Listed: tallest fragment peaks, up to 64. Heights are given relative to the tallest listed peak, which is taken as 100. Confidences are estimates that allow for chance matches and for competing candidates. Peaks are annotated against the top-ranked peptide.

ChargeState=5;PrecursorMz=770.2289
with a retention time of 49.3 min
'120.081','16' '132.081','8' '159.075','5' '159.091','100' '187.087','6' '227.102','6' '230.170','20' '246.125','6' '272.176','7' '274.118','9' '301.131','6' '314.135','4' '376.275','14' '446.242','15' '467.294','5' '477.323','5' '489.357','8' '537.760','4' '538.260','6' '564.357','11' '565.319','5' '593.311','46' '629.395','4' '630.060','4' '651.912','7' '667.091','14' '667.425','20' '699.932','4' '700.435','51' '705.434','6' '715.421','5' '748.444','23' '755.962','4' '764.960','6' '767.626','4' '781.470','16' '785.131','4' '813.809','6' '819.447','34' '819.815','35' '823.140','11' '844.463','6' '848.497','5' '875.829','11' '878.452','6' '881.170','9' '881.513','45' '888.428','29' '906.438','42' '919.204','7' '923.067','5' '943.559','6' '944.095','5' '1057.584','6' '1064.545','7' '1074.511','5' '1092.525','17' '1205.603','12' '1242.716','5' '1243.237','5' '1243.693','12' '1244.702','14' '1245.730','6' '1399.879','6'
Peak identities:
376.275 → y(1)
477.323 → y(2)
564.357 → y(3)
848.497 → y(6)
651.912 → y(8)^2
1399.879 → y(9)
700.435 → y(9)^2
467.294 → y(9)^3
764.960 → y(10)^2
629.395 → y(11)^3
667.091 → y(12)^3
705.434 → y(13)^3
748.444 → y(14)^3
781.470 → y(15)^3
881.513 → y(17)^3
919.204 → y(18)^3
446.242 → b(2)
593.311 → b(3)
906.438 → b(6)
1092.525 → b(7)
1205.603 → b(8)
755.962 → y(10)-H2O^2
888.428 → b(6)-H2O
1074.511 → b(7)-H2O
565.319 → a(3)
878.452 → a(6)
227.102 → internal PE
246.125 → internal SW-CO
274.118 → internal SW
301.131 → internal WN
314.135 → internal PES
715.421 → internal EDLK[+229.1629]
120.081 → F immonium
159.091 → W immonium
230.170 → cleaved tag
667.425 → y(12)^3+i
Suggested sequence: [+229.1629]-SEFPESWLWNVEDLK[+229.1629]EPPK[+229.1629]NGISTK[+229.1629]
Match probability: 99%
Modifications: a TMT 6/10/11-plex tag on the N-terminus, a TMT 6/10/11-plex tag on K15, a TMT 6/10/11-plex tag on K19 and a TMT 6/10/11-plex tag on K25 | Chemical formula: C166[13C]16H280N36[15N]4O50 | Theoretical neutral mass: 3846.1015 Da | Precursor mass error: +1.7 ppm | Source protein: Complement C3 (C3, P01024) | Neutral mass: 3846.108 Da

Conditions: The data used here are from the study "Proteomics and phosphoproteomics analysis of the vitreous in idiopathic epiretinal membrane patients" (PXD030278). The sample originates from Homo sapiens. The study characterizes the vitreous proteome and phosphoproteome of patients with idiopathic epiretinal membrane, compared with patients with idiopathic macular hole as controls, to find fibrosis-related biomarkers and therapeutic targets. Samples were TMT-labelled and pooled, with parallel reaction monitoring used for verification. Conditions of this sample: material: vitreous humor. Cleaved with trypsin. The measurements used Orbitrap Exploris 480 as the mass spectrometer and HCD for fragmentation.